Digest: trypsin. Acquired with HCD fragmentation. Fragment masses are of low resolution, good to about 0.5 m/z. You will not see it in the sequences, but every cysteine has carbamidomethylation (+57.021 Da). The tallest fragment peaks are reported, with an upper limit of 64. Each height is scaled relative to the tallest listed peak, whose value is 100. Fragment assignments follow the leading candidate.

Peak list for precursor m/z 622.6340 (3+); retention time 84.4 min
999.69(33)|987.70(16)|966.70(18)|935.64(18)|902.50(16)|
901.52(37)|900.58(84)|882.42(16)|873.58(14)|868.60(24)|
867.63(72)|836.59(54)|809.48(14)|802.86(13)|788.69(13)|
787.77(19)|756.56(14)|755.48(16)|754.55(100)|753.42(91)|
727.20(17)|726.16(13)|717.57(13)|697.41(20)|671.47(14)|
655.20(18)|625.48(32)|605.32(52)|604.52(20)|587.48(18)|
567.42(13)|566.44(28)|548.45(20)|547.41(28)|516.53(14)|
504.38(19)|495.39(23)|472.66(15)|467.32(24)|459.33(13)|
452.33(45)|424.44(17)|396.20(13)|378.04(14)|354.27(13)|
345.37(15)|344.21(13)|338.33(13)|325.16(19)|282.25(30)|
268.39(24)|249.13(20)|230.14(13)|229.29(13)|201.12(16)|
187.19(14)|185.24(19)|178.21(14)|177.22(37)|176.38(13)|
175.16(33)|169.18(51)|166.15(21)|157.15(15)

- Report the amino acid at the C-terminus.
  Arginine, R.

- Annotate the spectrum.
  175.16: y1 +R | 338.33: y2 +Y | 452.33: y3 +N | 753.42: y6 +EGD | 900.58: y7 +M(ox) | 999.69: y8 +V | 169.18: b2 +AP | 268.39: b3 +V | 396.20: b5 +AG | 495.39: b6 +V | 566.44: b7 +A | 697.41: b8 +M | 754.55: b9 +G | 378.04: b9^2 | 867.63: b10 +L | 966.70: b11 +V | 157.15: y1-H2O | 882.42: y7-H2O | 755.48: b9+i | 868.60: b10+i | 901.52: y7+i

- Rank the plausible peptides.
  APVAGVAMGLVM(ox)EGDNYR - 99%